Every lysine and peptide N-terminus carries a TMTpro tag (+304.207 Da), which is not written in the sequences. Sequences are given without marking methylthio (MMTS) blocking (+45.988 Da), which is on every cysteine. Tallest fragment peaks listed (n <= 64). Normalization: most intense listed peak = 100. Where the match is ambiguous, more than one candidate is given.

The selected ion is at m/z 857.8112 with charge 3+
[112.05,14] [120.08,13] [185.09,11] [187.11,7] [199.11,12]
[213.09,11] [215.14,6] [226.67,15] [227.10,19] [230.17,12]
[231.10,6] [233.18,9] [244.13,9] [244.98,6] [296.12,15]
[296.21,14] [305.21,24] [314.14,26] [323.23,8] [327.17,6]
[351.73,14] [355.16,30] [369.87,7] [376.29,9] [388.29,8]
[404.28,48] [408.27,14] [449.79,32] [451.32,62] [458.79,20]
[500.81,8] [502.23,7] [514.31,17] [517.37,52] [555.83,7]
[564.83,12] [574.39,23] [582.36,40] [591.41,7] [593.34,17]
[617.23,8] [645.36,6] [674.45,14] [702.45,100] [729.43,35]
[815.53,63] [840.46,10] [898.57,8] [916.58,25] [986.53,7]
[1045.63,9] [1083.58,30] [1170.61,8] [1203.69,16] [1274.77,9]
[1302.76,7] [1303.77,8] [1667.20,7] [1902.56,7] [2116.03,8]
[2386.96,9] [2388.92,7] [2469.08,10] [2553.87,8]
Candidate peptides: {"VLGQLTETGVVSPEQFMK": 0.99}
Modifications: only the fixed ones
Molecular formula: C103[13C]14H193N23[15N]4O34S
Matched intensity: 70%
Backbone bonds with an ion: 15 of 17
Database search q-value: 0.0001
Precursor neutral mass: 2570.412 Da
What each peak is: 120.08 [Imm-F] | 185.09 [SP internal] | 187.11 [VS internal] | 199.11 [PE-CO internal] | 213.09 [TE-H2O internal] | 215.14 [LT internal] | 227.10 [PE internal] | 231.10 [TE internal] | 296.12 [SPE-H2O internal] | 305.21 [whole tag] | 314.14 [SPE internal] | 355.16 [PEQ internal] | 376.29 [a1] | 404.28 [b1] | 451.32 [y1] | 502.23 [PEQF internal] | 517.37 [b2] | 574.39 [b3] | 582.36 [y2] | 674.45 [a4] | 702.45 [b4] | 729.43 [y3] | 815.53 [b5] | 840.46 [y4-NH3] | 898.57 [b6-H2O] | 916.58 [b6] | 986.53 [y5] | 1045.63 [b7] | 1083.58 [y6] | 1170.61 [y7] | 1203.69 [b9] | 1274.77 [a10] | 1302.76 [b10] | 1303.77 [b10 13C]

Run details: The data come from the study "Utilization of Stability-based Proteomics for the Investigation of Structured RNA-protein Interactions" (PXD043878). The sample derives from Homo sapiens. Conditions of this sample: strain: LNCaP; material: nuclear lysate. Cleavage enzyme: trypsin. Fragmentation was carried out by HCD, with Orbitrap Exploris 480 as the instrument.